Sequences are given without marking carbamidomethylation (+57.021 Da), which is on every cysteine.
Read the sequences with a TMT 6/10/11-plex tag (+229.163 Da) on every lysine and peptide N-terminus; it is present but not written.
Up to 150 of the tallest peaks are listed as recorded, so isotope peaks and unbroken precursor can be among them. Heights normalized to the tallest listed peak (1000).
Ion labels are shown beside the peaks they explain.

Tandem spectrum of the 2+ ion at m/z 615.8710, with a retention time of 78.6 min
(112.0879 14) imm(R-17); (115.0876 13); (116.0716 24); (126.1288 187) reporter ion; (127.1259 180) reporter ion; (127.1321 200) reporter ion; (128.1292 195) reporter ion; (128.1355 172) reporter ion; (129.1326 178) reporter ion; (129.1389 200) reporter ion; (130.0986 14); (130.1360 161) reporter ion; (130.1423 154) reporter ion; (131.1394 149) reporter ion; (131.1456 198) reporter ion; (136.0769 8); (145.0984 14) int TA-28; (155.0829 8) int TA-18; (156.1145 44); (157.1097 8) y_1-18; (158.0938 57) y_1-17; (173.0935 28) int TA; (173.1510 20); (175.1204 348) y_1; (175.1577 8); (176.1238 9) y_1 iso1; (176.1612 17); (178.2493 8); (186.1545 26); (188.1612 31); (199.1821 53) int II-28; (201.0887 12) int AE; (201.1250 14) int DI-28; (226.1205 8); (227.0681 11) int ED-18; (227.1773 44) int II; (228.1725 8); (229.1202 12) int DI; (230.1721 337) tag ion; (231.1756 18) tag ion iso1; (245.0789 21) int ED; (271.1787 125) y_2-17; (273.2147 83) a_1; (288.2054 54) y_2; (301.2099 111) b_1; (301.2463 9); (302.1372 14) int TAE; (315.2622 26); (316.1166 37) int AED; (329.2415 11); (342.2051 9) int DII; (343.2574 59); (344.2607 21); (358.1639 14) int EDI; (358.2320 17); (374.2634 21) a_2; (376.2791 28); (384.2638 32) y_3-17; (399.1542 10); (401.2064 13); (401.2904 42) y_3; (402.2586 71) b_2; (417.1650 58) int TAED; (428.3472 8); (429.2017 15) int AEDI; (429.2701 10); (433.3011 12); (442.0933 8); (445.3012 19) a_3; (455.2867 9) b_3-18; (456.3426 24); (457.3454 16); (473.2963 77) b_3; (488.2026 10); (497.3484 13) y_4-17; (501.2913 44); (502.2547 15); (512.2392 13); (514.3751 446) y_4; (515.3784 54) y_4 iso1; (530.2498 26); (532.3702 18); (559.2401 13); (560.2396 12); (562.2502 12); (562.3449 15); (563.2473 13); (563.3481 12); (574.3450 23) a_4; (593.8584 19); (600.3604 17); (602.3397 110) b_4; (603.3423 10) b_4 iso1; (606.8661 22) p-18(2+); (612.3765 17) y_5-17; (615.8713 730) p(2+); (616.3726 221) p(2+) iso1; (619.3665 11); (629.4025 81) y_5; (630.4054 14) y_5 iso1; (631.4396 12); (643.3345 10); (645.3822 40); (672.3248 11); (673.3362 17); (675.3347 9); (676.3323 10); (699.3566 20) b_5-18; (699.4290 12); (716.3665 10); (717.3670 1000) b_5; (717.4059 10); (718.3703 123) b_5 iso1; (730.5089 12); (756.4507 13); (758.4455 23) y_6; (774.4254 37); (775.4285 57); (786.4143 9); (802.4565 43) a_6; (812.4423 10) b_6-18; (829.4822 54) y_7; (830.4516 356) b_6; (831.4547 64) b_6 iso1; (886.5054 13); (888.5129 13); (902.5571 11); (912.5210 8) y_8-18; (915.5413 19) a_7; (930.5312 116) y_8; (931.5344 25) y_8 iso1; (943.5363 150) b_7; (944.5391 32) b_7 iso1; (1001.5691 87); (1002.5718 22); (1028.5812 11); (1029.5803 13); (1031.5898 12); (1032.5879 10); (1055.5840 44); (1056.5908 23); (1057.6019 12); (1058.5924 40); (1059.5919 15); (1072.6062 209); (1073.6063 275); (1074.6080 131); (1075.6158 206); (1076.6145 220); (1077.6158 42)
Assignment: ATAEDIIIR 0.99
PTMs: only the fixed ones
Molecular formula: C51[13C]4H96N13[15N]O17
Calculated monoisotopic mass: 1229.7182 Da
Error: +7.5 ppm
Backbone bonds with an ion: 8 of 8
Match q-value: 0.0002
Protein: DNA-directed RNA polymerase subunit beta (rpoB, B8G1V8)
Residues: 595-603
Species: Desulfitobacterium hafniense
Observed mass: 1229.727 Da
Order not fixed by the main ion series: none

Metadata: Species sampled: Desulfitobacterium hafniense DCB-2. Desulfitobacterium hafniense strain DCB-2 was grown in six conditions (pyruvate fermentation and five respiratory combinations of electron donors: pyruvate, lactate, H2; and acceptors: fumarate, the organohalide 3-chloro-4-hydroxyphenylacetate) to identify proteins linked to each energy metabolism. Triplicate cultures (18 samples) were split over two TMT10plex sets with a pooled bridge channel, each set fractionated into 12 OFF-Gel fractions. Experimental condition: strain: DCB-2; material: cells; extract: OFF-Gel peptide fraction; fraction: 01. Digestion enzyme: trypsin. How were the spectra acquired? On Orbitrap Fusion Lumos, using HCD.